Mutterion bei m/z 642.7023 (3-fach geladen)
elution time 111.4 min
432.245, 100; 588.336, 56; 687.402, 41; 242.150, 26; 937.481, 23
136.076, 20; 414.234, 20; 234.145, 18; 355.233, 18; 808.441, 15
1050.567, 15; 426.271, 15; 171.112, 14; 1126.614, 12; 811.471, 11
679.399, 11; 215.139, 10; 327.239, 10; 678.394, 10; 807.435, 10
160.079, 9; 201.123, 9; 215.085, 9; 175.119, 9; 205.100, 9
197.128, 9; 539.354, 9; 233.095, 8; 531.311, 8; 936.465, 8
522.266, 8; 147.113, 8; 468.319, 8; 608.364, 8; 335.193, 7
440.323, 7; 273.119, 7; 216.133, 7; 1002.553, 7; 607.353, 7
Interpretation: LGALLASGQLSDIVGVPTSK, high, 99%
Formula: C85H148N22O28
Theoretical neutral mass: 1925.0833 Da
Precursor mass error: +0.9 ppm
Backbone bonds with an ion: 15 of 19
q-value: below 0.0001
Order taken from the database: L1-G2, S7-Q9, S11-D12
Assignments:
y(1): 147.113
b(2): 171.112
int(VP): 197.128
int(LS): 201.123
y(2)-H2O: 216.133
y(2): 234.145
b(3): 242.150
int(SGQ): 273.119
a(4): 327.239
y(3): 335.193
b(4): 355.233
y(4)-H2O: 414.234
y(4): 432.245
a(5): 440.323
b(5): 468.319
y(5): 531.311
b(6): 539.354
y(6): 588.336
y(7): 687.402
b(9): 811.471
y(10): 1002.553
b(12): 1126.614

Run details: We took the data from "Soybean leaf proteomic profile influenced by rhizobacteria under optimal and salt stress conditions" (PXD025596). The sample was taken from Glycine max. Conditions of this sample: material: leaf; setting: growth chamber, vermiculite; time: 28 days after planting. Proteolysis was carried out with trypsin. Instrument: Q Exactive HF.